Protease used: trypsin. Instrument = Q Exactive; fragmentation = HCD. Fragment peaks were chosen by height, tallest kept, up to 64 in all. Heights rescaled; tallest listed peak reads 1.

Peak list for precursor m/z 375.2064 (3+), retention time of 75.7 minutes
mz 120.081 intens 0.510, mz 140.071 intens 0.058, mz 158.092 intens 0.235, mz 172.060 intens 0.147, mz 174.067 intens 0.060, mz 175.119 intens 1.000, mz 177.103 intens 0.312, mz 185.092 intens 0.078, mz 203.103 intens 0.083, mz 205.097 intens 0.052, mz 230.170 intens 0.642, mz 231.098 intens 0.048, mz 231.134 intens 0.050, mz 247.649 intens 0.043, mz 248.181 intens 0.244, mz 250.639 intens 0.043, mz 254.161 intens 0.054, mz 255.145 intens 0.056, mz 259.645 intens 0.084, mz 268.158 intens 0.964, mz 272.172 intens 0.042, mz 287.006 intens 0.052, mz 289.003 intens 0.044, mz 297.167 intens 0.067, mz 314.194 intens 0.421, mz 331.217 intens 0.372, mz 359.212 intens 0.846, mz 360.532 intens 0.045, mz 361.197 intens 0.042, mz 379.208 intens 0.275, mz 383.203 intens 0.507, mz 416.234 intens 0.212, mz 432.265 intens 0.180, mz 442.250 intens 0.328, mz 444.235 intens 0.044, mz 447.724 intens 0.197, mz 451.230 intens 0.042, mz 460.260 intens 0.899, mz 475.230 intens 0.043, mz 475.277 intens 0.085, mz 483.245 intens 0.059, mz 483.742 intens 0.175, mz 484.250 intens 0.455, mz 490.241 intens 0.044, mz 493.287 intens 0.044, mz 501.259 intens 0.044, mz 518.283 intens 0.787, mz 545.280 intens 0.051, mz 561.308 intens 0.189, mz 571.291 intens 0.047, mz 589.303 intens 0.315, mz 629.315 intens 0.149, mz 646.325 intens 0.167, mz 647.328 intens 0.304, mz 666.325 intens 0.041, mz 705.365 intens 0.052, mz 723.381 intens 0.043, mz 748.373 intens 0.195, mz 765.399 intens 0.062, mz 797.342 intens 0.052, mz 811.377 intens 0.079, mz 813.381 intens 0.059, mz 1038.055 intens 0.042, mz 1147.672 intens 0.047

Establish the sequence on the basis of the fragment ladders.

The precursor m/z of 375.2064 at charge 3+ translates to a neutral mass of 1122.597 Da.

Stepping through the y ions from the C-terminus, beginning from water plus a proton (19.018):
y1 175.119: +156.101 = R
y2 331.217: +156.098 = R
y 765.399: +434.182 = a gap (residues unknown)
What is left from the last y ion to MH+: 358.21 = E with the terminal +229.16

Take a proton (1.007) as the start and read the b series from the N-terminus:
b1 359.212: +358.205 = E with the terminal +229.16
b2 460.260: +101.048 = T
b3 589.303: +129.043 = E
b4 646.325: +57.022 = G
The last b ion falls 459.27 short of MH+ minus water, which corresponds to a gap (residues unknown)

Given the precursor mass, the b ion at 646.325 and the y ion at 331.217 break bonds that are 147.07 apart: F

The peptide (+229.16)-ETEGFRR is the match, with a theoretical mass of 1122.598 Da.

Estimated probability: 0.98
Marked peaks: F immonium at 120.08, y1-NH3 at 158.09, y1 at 175.12, internal GF-CO at 177.10, internal TE-CO at 203.10, internal GF at 205.10, intact tag at 230.17, internal TE at 231.10, y3-NH3^2 at 231.13, y4-NH3^2 at 259.65, y4^2 at 268.16, y2-NH3 at 314.19, y2 at 331.22, b1 at 359.21, internal GFR at 361.20, y6^2 at 383.20, a2 at 432.27, b2-H2O at 442.25, b2 at 460.26, internal EGFR at 490.24, y4-NH3 at 518.28, a3 at 561.31, b3-H2O at 571.29, b3 at 589.30, b4 at 646.33, y5-NH3 at 647.33, y6-NH3 at 748.37, y6 at 765.40